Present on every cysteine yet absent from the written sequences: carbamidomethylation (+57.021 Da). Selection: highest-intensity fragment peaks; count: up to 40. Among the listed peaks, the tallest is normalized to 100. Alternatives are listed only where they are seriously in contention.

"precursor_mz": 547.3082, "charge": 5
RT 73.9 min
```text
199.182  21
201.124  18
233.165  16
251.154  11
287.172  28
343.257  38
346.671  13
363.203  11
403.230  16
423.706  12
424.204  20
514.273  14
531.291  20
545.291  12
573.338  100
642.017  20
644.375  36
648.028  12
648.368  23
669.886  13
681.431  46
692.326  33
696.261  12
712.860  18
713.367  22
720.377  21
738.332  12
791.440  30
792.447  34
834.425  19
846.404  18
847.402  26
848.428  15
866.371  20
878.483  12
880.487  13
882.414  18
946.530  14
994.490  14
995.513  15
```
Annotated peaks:
mz,ion
403.230,y4
531.291,y5
644.375,y6
791.440,y7
878.483,y8
669.886,y12^2
648.028,b17^3
201.124,y2-NH3
514.273,y5-NH3
648.368,b17^3 M+1
Match: RPPSPIKFDLNEPLHLSFLQNAAK
Estimated probability: 90%
Chemical formula: C126H198N34O34
Theoretical neutral mass: 2731.4810 Da
Share of listed intensity explained: 22%
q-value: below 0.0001
From protein: Ubiquitin-like modifier-activating enzyme 6 (UBA6, A0AVT1)
Residues: 740-763
Protein's organism: Homo sapiens
Precursor neutral mass: 2731.505 Da

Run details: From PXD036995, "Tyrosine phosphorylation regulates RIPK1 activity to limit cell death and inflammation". organism=Homo sapiens. The study asks how tyrosine phosphorylation of RIPK1 regulates TNF-induced cell death and inflammation. For the proteomics part, Flag-tagged human RIPK1 was overexpressed in HEK293T cells and immunoprecipitated to identify associated proteins, including candidate kinases, by LC-MS/MS of excised gel bands. Experimental condition: strain: HEK293T; material: cells; genotype: overexpression of Flag-tagged human RIPK1; treatment: anti-Flag pull-down of Flag-RIPK1; extract: anti-Flag immunoprecipitate, in-gel tryptic digest. For digestion, trypsin was used. Fragmentation: HCD; instrument: Orbitrap Fusion.